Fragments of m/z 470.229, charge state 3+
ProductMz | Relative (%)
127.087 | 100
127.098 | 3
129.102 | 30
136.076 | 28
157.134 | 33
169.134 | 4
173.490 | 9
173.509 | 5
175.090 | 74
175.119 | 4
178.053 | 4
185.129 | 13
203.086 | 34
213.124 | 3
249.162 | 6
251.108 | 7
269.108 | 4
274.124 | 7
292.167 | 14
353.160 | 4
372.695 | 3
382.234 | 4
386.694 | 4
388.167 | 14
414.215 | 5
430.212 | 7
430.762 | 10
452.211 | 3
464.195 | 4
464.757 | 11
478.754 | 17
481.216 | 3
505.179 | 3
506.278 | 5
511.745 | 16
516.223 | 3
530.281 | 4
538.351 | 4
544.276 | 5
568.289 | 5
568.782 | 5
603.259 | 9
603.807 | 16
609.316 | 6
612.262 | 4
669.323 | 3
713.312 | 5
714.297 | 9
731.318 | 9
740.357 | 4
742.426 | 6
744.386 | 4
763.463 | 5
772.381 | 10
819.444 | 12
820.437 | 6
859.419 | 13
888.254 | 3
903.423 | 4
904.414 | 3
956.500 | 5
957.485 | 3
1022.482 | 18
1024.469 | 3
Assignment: AMAIYKQSQHMT
Est. probability: 99%
Close rivals: none close
Modifications: none
Formula: C60H97N17O18S2
Theoretical neutral mass: 1407.6639 Da
Share of listed intensity explained: 51%
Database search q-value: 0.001
Source protein: Cellular tumor antigen p53 (TP53, P04637)
Protein positions: 159-170
Protein's organism: Homo sapiens
Residues the ladder does not order: M11-T12
Fragment annotation: 251.108 [y2] | 388.167 [y3] | 516.223 [y4] | 603.259 [y5] | 731.318 [y6] | 859.419 [y7] | 430.212 [y7(2+)] | 1022.482 [y8] | 511.745 [y8(2+)] | 568.289 [y9(2+)] | 603.807 [y10(2+)] | 669.323 [y11(2+)] | 203.086 [b2] | 274.124 [b3] | 713.312 [y6-H2O] | 714.297 [y6-NH3] | 175.090 [a2] | 157.134 [AI-CO internal] | 185.129 [AI internal] | 269.108 [HM internal] | 292.167 [YK internal] | 353.160 [SQH internal] | 481.216 [QSQH internal] | 136.076 [immonium Y]

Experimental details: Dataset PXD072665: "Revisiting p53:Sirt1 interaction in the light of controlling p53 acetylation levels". This sample is of Homo sapiens origin. Experimental condition: material: recombinant acetylated p53 with Sirt1; genotype: p53 wild type (tetrameric), acetylated by p300; treatment: Sirt1 deacetylation with NAD+; time: 0 min after Sirt1 addition; extract: ArgC digest. Fragmentation: HCD.